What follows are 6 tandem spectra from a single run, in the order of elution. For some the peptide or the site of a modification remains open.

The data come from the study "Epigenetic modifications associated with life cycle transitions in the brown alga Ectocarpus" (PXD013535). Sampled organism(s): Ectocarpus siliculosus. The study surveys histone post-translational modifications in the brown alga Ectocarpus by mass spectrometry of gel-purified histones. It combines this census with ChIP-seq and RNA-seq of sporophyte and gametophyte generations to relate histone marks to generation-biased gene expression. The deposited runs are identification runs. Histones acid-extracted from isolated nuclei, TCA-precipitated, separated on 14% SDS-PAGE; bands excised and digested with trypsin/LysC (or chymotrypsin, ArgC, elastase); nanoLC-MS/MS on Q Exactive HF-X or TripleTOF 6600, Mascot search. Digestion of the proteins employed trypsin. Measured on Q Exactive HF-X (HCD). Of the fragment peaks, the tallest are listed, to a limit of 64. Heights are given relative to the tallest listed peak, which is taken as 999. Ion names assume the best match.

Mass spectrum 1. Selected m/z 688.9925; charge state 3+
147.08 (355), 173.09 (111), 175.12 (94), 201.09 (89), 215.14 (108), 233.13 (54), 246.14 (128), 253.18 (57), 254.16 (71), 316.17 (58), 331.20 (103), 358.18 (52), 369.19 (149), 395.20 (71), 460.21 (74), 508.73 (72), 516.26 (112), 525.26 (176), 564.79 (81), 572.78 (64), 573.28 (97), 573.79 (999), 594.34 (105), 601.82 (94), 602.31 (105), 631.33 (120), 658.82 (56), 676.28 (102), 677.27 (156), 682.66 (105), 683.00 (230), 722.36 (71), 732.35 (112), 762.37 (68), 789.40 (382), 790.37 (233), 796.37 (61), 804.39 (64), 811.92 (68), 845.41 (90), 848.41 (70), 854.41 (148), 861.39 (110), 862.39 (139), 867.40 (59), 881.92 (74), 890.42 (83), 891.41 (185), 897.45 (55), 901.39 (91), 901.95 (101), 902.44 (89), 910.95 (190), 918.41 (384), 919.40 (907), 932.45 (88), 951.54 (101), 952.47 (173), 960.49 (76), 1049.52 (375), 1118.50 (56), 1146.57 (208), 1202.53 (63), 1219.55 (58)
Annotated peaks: a2 173.09, y1 175.12, b2 201.09, y12(2+) 658.82, precursor-H2O(3+) 682.66, precursor-NH3(3+) 683.00, y13(2+) 732.35, y7 796.37, y8 867.40, y16(2+) 881.92, y17(2+) 932.45, y10 1118.50
Likeliest peptide: AETGELFVVNHAYSQGGER picked at isotope +1
Confidence: toss-up, 60%

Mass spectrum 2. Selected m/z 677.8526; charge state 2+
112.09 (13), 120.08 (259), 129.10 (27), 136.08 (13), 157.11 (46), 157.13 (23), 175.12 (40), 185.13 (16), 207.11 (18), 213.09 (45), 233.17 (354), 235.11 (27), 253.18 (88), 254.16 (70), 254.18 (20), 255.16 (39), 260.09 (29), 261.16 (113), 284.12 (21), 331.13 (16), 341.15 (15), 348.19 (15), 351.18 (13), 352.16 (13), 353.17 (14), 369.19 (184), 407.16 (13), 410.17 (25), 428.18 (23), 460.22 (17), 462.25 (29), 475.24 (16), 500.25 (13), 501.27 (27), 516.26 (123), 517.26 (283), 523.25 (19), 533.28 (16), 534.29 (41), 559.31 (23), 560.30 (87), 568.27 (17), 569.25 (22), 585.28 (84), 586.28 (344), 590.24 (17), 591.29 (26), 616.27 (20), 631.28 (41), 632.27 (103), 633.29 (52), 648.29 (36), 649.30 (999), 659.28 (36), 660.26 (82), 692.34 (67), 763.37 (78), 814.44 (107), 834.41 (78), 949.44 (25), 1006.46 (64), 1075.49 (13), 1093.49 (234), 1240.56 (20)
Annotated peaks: imm R-NH3 112.09, y1-H2O 157.11, y1 175.12, b2 213.09, b3 284.12, b4 341.15, b5-H2O 410.17, b5 428.18, b6-H2O 523.25, y7 814.44
Likeliest peptide: PDAGSIPEIVSNR
Confidence: likely, 75%

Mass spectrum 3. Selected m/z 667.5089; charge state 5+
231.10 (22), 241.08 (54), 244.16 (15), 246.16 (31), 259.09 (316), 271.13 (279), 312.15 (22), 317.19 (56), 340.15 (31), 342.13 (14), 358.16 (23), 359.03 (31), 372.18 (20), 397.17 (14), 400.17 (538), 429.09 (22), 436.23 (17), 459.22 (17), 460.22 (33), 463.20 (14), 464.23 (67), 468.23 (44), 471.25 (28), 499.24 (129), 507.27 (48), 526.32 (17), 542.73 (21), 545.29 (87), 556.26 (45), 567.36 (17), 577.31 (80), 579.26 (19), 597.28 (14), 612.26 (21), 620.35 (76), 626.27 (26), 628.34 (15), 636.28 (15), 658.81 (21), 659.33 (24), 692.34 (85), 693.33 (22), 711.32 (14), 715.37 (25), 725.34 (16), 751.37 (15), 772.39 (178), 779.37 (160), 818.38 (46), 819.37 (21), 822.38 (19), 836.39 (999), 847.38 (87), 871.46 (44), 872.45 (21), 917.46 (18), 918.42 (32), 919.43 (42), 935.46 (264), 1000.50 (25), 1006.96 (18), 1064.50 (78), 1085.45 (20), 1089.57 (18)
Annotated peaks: -
Likeliest peptide: unassigned

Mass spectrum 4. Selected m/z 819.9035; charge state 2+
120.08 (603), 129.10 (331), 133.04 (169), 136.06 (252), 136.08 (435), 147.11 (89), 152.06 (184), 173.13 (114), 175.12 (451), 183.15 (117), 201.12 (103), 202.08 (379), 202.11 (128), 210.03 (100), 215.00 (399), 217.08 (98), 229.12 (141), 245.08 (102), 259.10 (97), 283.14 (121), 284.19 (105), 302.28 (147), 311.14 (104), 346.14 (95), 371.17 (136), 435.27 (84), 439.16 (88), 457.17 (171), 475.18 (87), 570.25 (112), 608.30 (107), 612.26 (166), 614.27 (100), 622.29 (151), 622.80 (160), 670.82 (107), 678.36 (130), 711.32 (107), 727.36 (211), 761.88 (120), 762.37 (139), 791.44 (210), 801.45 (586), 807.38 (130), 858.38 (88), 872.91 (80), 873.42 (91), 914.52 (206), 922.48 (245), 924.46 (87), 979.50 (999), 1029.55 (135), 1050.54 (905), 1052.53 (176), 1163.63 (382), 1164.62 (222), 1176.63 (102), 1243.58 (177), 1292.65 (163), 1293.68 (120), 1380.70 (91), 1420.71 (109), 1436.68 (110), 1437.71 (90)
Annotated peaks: imm F 120.08, y1 175.12, b2 202.08, internal-SE 217.08, b3 259.10, b4 346.14, y3 435.27, b5-H2O 457.17, b5 475.18, b6-H2O 570.25, y5 678.36, y14(2+) 762.37, y6 791.44, y7 922.48, y8 979.50, y9 1050.54, y10 1163.63, y11 1292.65
Likeliest peptide: NSGSELAGMINEFIR picked at isotope +1
Confidence: near certain, 99%

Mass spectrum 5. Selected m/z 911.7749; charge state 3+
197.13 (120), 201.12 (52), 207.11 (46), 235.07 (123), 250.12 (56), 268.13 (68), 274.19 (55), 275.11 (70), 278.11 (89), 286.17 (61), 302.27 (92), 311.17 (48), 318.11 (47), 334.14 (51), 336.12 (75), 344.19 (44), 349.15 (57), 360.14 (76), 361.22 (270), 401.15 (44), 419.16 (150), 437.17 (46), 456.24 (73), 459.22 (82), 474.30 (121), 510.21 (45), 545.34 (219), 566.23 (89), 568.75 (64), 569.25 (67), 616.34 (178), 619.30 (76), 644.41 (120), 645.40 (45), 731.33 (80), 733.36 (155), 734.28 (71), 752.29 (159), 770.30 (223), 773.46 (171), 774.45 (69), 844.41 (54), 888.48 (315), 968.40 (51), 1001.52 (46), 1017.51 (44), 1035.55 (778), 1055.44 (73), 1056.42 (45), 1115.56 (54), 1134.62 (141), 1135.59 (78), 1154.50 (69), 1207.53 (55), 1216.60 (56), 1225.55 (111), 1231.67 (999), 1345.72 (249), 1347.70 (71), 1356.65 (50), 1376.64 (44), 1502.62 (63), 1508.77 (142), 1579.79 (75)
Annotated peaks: internal-PV 197.13, internal-IS 201.12, b2 235.07, internal-YN-CO 250.12, y2 274.19, internal-YN 278.11, internal-NPV 311.17, b3-H2O 318.11, internal-FGE 334.14, b3 336.12, y3-NH3 344.19, internal-AYN 349.15, y3 361.22, b4-H2O 419.16, b4 437.17, internal-PTSVA 456.24, internal-PVFD 459.22, y4 474.30, y5 545.34, b5-H2O 566.23, y11(2+) 616.34, y6 644.41, b7-H2O 752.29, b7 770.30, y7 773.46, y8 888.48, b9 968.40, y9 1035.55, b10 1055.44, y10 1134.62, b11 1154.50, b12-H2O 1207.53, b12 1225.55, y11 1231.67, y12 1345.72, b14 1502.62, y13 1508.77, y14 1579.79
Likeliest peptide: SM(ox)TTFGEPTSVAYNPVFDEVAISVR
Confidence: near certain, 99%

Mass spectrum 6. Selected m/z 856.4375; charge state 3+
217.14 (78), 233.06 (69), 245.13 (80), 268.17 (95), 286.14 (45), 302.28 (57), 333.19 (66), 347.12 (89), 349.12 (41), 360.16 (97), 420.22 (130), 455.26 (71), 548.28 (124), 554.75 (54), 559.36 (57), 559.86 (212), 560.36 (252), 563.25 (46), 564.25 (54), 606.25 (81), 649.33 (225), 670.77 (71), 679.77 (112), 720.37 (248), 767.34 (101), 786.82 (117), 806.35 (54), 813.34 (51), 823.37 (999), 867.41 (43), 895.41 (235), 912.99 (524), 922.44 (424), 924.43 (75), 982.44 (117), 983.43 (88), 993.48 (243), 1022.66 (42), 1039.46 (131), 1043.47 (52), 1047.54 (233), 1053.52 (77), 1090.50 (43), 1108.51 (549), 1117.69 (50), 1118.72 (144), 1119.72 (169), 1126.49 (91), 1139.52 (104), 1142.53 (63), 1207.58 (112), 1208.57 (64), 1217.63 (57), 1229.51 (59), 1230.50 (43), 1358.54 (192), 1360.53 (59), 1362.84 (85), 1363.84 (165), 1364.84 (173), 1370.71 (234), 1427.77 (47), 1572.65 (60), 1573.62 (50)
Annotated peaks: y15-NH3(2+) 867.41, y9 1047.54, b10 1139.52, y11 1217.63, y13 1427.77
Likeliest peptide: NPPPPLEAC(cam)YPLGIPDEVLAEFK picked at isotope +1
Confidence: toss-up, 45%